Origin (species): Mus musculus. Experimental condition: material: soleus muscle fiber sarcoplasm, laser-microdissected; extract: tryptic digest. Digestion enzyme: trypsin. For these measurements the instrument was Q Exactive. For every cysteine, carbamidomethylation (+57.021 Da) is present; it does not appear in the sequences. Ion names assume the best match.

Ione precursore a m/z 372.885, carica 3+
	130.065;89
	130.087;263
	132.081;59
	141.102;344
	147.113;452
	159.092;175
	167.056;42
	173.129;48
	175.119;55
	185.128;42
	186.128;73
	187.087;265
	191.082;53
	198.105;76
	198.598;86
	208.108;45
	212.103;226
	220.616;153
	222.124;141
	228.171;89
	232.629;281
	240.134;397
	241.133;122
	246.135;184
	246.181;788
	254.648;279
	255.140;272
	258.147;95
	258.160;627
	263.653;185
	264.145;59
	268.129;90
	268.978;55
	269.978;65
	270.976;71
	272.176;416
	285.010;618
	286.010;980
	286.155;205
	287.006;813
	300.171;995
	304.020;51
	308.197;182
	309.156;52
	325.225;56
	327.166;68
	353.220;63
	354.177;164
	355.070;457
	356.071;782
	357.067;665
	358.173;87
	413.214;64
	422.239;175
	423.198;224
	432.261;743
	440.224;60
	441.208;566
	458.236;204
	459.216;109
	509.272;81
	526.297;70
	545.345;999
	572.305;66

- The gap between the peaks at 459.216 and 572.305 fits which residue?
  gap=113.089; residue=leucine or isoleucine (L/I); residue mass=113.084

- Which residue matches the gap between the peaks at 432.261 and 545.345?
  A difference of 113.084 is observed; it matches leucine or isoleucine (L/I), residue mass 113.084.

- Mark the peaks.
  {"130.087": "y1-NH3+", "147.113": "y1+", "159.092": "imm. W", "228.171": "y2-H2O+", "240.134": "b2-H2O+", "246.181": "y2+", "258.147": "b2+", "354.177": "b3-H2O+", "432.261": "y3+", "441.208": "b4-H2O+", "459.216": "b4+", "545.345": "y4+", "572.305": "b5+"}

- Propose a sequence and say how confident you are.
  EKNSILWVK
Estimated confidence: 99%

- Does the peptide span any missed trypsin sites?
  1, after K2.

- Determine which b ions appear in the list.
  b2, b4 and b5.

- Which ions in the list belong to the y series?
  y1, y2, y3 and y4.

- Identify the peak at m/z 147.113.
  You are looking at y1+ at m/z 147.113, which corresponds to the last residue (K), charge 1+.